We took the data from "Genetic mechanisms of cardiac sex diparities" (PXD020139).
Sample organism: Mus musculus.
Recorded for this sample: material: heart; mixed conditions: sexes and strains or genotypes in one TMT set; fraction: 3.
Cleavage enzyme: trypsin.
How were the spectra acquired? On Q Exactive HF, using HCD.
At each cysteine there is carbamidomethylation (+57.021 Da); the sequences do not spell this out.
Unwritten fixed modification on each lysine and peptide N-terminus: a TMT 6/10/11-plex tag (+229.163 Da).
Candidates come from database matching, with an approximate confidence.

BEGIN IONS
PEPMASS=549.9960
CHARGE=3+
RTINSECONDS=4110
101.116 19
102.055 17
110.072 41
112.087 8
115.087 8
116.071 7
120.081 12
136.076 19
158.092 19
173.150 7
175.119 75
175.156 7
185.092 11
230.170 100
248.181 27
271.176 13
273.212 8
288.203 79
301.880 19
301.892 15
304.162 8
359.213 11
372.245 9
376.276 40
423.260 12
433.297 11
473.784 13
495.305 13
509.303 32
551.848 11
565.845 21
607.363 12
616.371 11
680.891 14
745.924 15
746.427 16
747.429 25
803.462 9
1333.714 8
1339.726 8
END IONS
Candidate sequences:
  EKETALTELR	high
PTMs: only the fixed ones; Theoretical neutral mass: 1646.9609 Da; Intensity explained: 55%; Bonds covered: 8 of 9; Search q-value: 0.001; Protein match: Pericentrin (Pcnt, P48725); Residues: 145-154; Taxon: Mus musculus; Measured neutral mass: 1646.966 Da; Order not fixed by the main ion series: K2-E3
Assignments: 230.170 -> tag ion, 288.203 -> y2, 175.119 -> y1, 509.303 -> b5^2, 565.845 -> b6^2, 158.092 -> y1-NH3, 102.055 -> immonium E, 680.891 -> b8^2, 271.176 -> y2-NH3, 473.784 -> b4^2, 423.260 -> b3^2, 607.363 -> b7-H2O^2, 359.213 -> b1, 616.371 -> b7^2, 803.462 -> y7, 112.087 -> immonium R-NH3